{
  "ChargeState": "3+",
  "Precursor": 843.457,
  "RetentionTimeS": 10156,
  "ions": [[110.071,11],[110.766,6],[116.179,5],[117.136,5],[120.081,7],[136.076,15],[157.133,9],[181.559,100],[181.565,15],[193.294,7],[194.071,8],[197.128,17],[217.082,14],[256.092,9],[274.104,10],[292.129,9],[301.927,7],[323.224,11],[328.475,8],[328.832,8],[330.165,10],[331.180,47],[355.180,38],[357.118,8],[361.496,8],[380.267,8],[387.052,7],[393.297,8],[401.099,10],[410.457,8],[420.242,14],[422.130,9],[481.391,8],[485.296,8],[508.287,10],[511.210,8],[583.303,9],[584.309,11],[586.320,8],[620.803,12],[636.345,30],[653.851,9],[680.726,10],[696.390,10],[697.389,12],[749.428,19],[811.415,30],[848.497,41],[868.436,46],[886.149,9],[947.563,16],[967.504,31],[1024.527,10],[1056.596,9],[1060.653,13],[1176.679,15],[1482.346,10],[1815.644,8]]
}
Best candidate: [TMTpro]-DYLDGVGDTLDLVVIGAYLGR (99%)
Modifications: a TMTpro tag on the N-terminus | Chemical formula: C108[13C]7H183N25[15N]2O36 | Theoretical neutral mass: 2527.3495 Da | Backbone bonds with an ion: 13 of 20 | Protein: DNA ligase 1 (LIG1, P18858) | Protein positions: 748-768 | Observed mass: 2527.349 Da | Stretches of unproven order: D8-D11, G16-A17, Y18-R21
Peaks accounted for: y4 = 508.29; y6 = 636.35; y7 = 749.43; y8 = 848.50; y9 = 947.56; y10 = 1060.65; b1 = 420.24; b2 = 583.30; b3 = 696.39; b4 = 811.42; b5 = 868.44; b6 = 967.50; b7 = 1024.53; int. GDT-H2O = 256.09; int. GDT = 274.10; int. GAY = 292.13; int. DTL = 330.17; imm Y = 136.08

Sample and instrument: The sample material stems from Homo sapiens. HEK293T lysate (10–20 µg) treated with compounds (50 µM, 1 h), DBIA probe labelling, SP3 one-pot digestion (Lys-C/trypsin), TMT 18-plex labelling, streptavidin enrichment of probe-labelled cysteine peptides, fractionation, Orbitrap Eclipse LC-MS/MS. Recorded for this sample: strain: HEK293T; material: cell lysate; extract: DBIA-labelled cysteine peptides, streptavidin enrichment. Protein digestion was performed with trypsin. Instrument = Orbitrap Eclipse; fragmentation = HCD.